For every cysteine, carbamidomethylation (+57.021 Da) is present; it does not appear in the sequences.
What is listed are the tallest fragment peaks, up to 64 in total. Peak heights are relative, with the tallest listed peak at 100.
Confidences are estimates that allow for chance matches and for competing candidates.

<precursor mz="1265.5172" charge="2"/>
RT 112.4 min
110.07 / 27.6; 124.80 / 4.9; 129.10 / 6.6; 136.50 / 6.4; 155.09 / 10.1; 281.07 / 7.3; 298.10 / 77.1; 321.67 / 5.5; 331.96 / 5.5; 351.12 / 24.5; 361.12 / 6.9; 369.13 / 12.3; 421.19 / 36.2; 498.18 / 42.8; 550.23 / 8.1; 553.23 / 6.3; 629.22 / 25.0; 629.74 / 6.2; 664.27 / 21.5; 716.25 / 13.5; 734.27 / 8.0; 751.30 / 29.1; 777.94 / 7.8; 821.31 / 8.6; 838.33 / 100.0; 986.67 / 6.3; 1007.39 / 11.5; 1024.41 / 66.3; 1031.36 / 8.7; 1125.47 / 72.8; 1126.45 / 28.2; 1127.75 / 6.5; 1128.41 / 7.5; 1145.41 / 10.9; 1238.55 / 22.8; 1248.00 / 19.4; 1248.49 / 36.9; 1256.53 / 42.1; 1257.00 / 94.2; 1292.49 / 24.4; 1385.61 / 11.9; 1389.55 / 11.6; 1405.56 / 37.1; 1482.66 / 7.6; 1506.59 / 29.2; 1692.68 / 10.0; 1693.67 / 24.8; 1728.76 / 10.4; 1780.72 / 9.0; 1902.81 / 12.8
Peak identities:
110.07  imm. H
129.10  y1-H2O
298.10  b2
351.12  b3-H2O
361.12  internal CAE
369.13  b3
421.19  y3
498.18  b4
550.23  y4
629.22  b5
664.27  y5
716.25  b6
734.27  y6-NH3
751.30  y6
821.31  y7-NH3
838.33  y7
1007.39  y8-NH3
1024.41  y8
1031.36  b9
1125.47  y9
1126.45  b19-H2O++
1145.41  b10
1238.55  y10
1256.53  parent-H2O++
1257.00  parent-NH3++
1292.49  b11
1385.61  y11
1405.56  b12
1506.59  b13
1692.68  b14
Top candidate: HCAEMSSNNNFLTWSSNECNK (secure, 99%)
Molecular formula: C102H152N32O38S3
Monoisotopic mass: 2529.0107 Da
Share of listed intensity explained: 81%
Bond coverage: 15 of 20
Species: Homo sapiens

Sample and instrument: The origin of the sample is Homo sapiens. The sample: material: colorectal tissue, microdissected cells (FFPE); clinical group: adenoma. The proteins were cleaved with trypsin. The data were collected using HCD fragmentation.